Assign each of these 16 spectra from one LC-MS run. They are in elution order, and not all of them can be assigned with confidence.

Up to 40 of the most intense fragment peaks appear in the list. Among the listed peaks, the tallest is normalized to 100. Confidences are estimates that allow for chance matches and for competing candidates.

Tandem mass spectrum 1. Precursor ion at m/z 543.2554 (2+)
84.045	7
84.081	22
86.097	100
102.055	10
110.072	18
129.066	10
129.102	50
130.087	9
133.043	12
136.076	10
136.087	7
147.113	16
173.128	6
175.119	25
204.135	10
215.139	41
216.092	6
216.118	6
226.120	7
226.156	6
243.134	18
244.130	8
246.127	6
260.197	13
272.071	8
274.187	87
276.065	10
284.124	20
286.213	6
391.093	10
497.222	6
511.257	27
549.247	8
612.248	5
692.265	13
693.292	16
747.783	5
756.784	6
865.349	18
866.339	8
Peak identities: 147.113: y1; 204.135: y2; 129.102: y1-H2O; 130.087: y1-NH3; 865.349: b8-NH3; 136.087: a1; 511.257: p-CH4SO++; 84.045: imm E-H2O; 84.081: imm K-NH3; 86.097: imm L/I; 102.055: imm E; 110.072: imm H
Top hit: (+26)-HGSNLEAM(ox)GK 0.30 or (+26)-H(ox)GSNLEAMGK 0.05
Same sequence; the site is what is uncertain.
Measured neutral mass: 1084.496 Da

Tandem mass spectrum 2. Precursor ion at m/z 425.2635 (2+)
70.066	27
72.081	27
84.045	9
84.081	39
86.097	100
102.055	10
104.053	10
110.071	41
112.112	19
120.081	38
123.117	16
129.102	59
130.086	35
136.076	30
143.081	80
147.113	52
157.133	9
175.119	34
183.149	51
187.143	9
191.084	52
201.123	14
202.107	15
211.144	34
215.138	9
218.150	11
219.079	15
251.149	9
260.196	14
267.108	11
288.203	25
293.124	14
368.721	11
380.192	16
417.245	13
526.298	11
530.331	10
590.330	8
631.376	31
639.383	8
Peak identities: 147.113: y1; 260.196: y2; 526.298: y4; 639.383: y5; 211.144: b2; 590.330: b5; 129.102: y1-H2O; 130.086: y1-NH3; 112.112: a1; 183.149: a2; 380.192: internal LHE; 84.045: imm E-H2O; 84.081: imm K-NH3; 86.097: imm L/I; 102.055: imm E; 110.071: imm H
Top hit: (+26)-LALHELK 0.80
Measured neutral mass: 848.512 Da

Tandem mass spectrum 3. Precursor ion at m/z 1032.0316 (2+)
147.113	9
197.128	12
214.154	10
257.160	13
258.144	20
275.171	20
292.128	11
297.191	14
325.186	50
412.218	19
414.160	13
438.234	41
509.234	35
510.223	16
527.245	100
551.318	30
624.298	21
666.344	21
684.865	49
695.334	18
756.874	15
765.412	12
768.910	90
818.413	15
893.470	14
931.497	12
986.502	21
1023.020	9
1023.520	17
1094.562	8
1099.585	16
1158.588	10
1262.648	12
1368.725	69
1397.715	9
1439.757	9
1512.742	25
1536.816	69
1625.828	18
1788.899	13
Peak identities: 147.113: y1; 275.171: y2; 438.234: y3; 551.318: y4; 666.344: y5; 765.412: y6; 893.470: y7; 1158.588: y9; 1368.725: y11; 684.865: y11++; 1439.757: y12; 1536.816: y13; 768.910: y13++; 197.128: b2; 325.186: b3; 412.218: b4; 527.245: b5; 624.298: b6; 695.334: b7; 1397.715: b13; 1512.742: b14; 756.874: b14++; 1625.828: b15; 1788.899: b16; 257.160: y2-H2O; 258.144: y2-NH3; 509.234: b5-H2O; 510.223: b5-NH3; 297.191: a3; 1023.020: p-H2O++; 1023.520: p-NH3++; 292.128: internal YQ
Top hit: (+26)-LGQSDPAPLQHQVDIYQK 0.90
Mods: an acetaldehyde adduct on the N-terminus | Bond coverage: 14 of 17 | Measured neutral mass: 2062.049 Da

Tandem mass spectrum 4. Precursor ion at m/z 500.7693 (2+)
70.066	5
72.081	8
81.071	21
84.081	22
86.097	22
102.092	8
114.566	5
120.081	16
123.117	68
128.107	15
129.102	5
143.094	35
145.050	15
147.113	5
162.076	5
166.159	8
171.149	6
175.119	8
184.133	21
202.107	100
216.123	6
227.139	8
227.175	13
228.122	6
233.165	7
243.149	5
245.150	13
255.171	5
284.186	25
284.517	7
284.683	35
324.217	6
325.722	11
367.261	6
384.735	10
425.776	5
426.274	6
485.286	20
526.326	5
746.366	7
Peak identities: none
Top hit: no peptide assigned
Measured neutral mass: 999.524 Da

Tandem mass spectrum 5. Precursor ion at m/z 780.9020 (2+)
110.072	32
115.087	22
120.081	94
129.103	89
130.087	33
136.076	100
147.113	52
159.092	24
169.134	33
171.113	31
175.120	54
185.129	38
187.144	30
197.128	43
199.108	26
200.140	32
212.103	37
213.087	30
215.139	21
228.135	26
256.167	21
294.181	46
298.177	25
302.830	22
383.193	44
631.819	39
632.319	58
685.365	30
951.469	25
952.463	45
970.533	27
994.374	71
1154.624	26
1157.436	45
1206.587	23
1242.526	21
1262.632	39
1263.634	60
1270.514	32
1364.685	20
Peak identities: 147.113: y1; 213.087: b2; 383.193: b4; 129.103: y1-H2O; 130.087: y1-NH3; 298.177: a3
Top hit: (+26)-ADIGVAM(ox)GIVGSDVSK 0.40
Measured neutral mass: 1559.789 Da

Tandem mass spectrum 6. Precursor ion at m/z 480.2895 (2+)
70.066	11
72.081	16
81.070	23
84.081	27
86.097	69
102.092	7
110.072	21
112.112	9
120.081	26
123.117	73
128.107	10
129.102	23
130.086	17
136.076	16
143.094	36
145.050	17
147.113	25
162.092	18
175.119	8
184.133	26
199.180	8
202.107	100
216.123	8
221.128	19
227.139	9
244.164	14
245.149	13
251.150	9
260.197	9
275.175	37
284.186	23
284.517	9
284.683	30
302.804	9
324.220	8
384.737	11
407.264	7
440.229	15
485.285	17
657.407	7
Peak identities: 147.113: y1; 260.197: y2; 407.264: y3; 657.407: y5; 440.229: b3; 129.102: y1-H2O; 130.086: y1-NH3; 112.112: a1; 275.175: a2; 84.081: imm K-NH3; 86.097: imm L/I; 110.072: imm H; 120.081: imm F; 136.076: imm Y
Top hit: (+26)-LYHLFLK 0.75
Measured neutral mass: 958.564 Da

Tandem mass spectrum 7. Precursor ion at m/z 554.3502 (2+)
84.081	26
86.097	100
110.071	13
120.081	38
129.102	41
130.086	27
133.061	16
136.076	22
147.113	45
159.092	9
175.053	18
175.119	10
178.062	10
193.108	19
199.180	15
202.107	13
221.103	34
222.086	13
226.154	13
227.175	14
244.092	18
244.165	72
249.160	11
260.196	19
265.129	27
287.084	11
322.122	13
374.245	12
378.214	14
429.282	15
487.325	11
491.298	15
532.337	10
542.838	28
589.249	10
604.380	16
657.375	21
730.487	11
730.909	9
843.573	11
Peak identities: 147.113: y1; 244.165: y2; 730.487: y6; 843.573: y7; 265.129: b2; 378.214: b3; 491.298: b4; 604.380: b5; 129.102: y1-H2O; 130.086: y1-NH3; 226.154: y2-H2O; 199.180: internal IL-CO; 227.175: internal IL; 374.245: internal LLF; 487.325: internal ILLF; 84.081: imm K-NH3; 86.097: imm L/I; 110.071: imm H; 120.081: imm F
Top hit: (+26)-THILLFLPK 0.90
Mods: an acetaldehyde adduct on the N-terminus | Bond coverage: 6 of 8 | Measured neutral mass: 1106.686 Da

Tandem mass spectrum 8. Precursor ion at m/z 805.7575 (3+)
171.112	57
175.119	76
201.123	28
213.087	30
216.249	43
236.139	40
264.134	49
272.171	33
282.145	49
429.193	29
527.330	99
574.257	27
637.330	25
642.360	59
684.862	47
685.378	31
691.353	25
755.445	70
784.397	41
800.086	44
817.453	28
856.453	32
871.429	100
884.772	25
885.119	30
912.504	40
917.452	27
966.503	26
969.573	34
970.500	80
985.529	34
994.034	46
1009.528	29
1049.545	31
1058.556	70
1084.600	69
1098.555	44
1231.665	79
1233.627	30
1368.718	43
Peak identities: 175.119: y1; 272.171: y2; 527.330: y5; 642.360: y6; 755.445: y7; 969.573: y9; 1084.600: y10; 1231.665: y11; 1368.718: y12; 684.862: y12++; 912.504: y16++; 994.034: y17++; 1058.556: y18++; 429.193: b3; 985.529: y17-NH3++; 1049.545: y18-H2O++; 282.145: b2-H2O; 800.086: p-NH3+++
Top hit: (ac)-EKEYLQTLHFDTLLDGVVPR 0.75
Measured neutral mass: 2414.251 Da

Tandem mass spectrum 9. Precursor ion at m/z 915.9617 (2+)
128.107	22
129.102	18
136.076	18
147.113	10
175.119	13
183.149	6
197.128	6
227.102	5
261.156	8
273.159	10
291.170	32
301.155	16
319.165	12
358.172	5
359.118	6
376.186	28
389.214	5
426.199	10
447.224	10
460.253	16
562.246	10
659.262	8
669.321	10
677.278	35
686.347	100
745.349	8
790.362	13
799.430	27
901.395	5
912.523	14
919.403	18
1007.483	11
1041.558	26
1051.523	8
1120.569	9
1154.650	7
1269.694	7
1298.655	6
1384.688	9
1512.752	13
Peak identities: 147.113: y1; 261.156: y2; 389.214: y3; 460.253: y4; 686.347: y6; 799.430: y7; 912.523: y8; 1041.558: y9; 1154.650: y10; 1384.688: y12; 1512.752: y14; 319.165: b2; 376.186: b3; 447.224: b4; 562.246: b5; 677.278: b6; 790.362: b7; 919.403: b8; 129.102: y1-H2O; 669.321: y6-NH3; 301.155: b2-H2O; 659.262: b6-H2O; 901.395: b8-H2O; 128.107: a1; 291.170: a2; 227.102: internal PE; 359.118: internal GADD; 426.199: internal PEAQ; 136.076: imm Y
Top hit: (ac)-IYGADDIELLPEAQNK 0.85
Mods: acetylation on the N-terminus | Bond coverage: 13 of 15 | Measured neutral mass: 1829.909 Da

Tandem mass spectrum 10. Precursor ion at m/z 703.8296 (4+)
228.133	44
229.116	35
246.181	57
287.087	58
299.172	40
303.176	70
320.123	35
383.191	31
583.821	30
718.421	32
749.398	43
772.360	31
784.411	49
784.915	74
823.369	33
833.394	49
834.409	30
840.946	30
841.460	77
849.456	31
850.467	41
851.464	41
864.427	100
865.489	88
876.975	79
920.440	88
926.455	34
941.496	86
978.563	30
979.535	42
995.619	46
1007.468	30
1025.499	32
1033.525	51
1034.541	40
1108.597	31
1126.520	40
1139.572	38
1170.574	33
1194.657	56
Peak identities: 246.181: y2; 864.427: y8; 1126.520: y10; 1007.468: y18++; 287.087: b2
Top hit: (ac)-EDVLYHFNLSTSTHDFPAMFGDVK 0.35
Measured neutral mass: 2811.289 Da

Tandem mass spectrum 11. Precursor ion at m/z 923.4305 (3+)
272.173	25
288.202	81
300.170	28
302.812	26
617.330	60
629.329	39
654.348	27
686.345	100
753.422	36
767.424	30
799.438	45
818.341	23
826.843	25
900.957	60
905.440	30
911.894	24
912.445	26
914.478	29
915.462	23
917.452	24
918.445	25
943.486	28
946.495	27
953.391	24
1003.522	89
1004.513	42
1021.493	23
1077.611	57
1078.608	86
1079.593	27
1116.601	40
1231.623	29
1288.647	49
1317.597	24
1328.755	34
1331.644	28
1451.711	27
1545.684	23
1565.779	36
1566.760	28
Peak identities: 288.202: y2; 629.329: y5; 686.345: y6; 799.438: y7; 946.495: y8; 1003.522: y9; 1116.601: y10; 1231.623: y11; 1288.647: y12; 1451.711: y13; 1565.779: y14; 953.391: b7; 826.843: b13++; 911.894: b15++; 818.341: b13-NH3++
Top hit: (ac)-YSHDFNFHINYGDLGFLGPEDLR 0.70
Measured neutral mass: 2767.270 Da

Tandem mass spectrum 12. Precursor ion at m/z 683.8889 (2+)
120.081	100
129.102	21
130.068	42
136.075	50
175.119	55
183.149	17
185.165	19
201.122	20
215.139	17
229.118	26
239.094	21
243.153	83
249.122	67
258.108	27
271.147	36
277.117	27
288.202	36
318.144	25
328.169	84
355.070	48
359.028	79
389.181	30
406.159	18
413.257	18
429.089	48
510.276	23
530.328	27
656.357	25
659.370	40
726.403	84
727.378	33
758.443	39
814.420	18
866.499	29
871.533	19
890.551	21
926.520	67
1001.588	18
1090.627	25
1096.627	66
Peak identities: 175.119: y1; 726.403: y6; 926.520: y8; 1096.627: y10; 271.147: b2; 328.169: b3; 510.276: b5-H2O; 243.153: a2; 120.081: imm F
Top hit: (+26)-IMGISLPLFHGR 0.35
Measured neutral mass: 1365.763 Da

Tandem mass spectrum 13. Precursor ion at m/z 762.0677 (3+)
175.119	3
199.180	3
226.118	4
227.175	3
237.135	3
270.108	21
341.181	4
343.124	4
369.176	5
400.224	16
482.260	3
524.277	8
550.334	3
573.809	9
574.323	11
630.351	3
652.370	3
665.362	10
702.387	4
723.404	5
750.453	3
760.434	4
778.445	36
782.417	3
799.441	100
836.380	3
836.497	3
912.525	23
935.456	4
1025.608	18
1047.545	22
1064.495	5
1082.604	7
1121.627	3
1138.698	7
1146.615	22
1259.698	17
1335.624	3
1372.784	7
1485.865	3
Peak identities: 652.370: y6; 723.404: y7; 836.497: y8; 1121.627: y11; 226.118: b4++; 836.380: b7; 935.456: b8; 1064.495: b9; 1335.624: b12
Top hit: (ac)-HTLGQQEVEVDGLIAYIAGTK 0.40
Measured neutral mass: 2283.181 Da

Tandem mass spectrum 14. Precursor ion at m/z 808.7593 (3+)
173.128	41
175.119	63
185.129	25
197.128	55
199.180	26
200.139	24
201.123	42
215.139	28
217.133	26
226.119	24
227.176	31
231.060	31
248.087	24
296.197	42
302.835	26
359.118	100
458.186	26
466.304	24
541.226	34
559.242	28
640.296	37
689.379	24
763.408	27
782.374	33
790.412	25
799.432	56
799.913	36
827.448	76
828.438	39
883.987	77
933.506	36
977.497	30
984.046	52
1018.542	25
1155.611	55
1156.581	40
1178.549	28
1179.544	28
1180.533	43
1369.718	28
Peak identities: none
Top hit: no reliable match
Measured neutral mass: 2423.256 Da

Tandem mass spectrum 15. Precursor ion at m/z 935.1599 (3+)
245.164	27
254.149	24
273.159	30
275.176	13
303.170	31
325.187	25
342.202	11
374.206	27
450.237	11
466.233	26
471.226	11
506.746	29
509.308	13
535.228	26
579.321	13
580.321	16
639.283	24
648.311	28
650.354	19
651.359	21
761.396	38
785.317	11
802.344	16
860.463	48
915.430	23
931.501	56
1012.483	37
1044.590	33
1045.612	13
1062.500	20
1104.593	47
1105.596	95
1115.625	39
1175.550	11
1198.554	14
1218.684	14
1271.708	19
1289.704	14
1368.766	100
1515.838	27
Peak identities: 535.228: y4; 648.311: y5; 761.396: y6; 860.463: y7; 931.501: y8; 1044.590: y9; 1115.625: y10; 1271.708: y12; 1368.766: y13; 1515.838: y14; 273.159: b2; 374.206: b3; 1012.483: b10; 1175.550: b11; 245.164: a2; 254.149: internal PGV; 325.187: internal PGVA; 509.308: internal PGVALA
Top hit: (+26)-VFTPGQGNNAYIFPGVALAVILC(cam)EAR 0.80
Measured neutral mass: 2802.458 Da

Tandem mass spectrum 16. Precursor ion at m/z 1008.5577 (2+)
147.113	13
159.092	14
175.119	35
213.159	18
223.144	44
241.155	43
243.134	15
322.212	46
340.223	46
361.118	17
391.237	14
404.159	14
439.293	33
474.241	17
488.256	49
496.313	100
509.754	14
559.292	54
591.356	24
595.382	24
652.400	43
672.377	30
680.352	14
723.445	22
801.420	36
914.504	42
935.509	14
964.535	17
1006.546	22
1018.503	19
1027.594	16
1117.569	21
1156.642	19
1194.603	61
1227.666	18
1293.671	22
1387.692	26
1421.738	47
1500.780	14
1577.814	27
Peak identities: 147.113: y1; 391.237: y3; 591.356: y5; 935.509: y8; 1006.546: y9; 1194.603: y11; 1293.671: y12; 1421.738: y14; 1577.814: y16; 241.155: b2; 340.223: b3; 439.293: b4; 496.313: b5; 595.382: b6; 652.400: b7; 723.445: b8; 223.144: b2-H2O; 322.212: b3-H2O; 213.159: a2
Top hit: (+26)-ITVVGVGAVGMAC(cam)AISILMK 0.90
Mods: an acetaldehyde adduct on the N-terminus and carbamidomethylation on C13 | Bond coverage: 13 of 19 | Measured neutral mass: 2015.101 Da

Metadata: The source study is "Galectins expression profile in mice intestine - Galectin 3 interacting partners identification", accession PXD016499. The analysed material came from Mus musculus. Sample conditions: strain: C57BL/6; material: jejunum enterocytes. Digestion: trypsin. MS2 fragmentation method: HCD.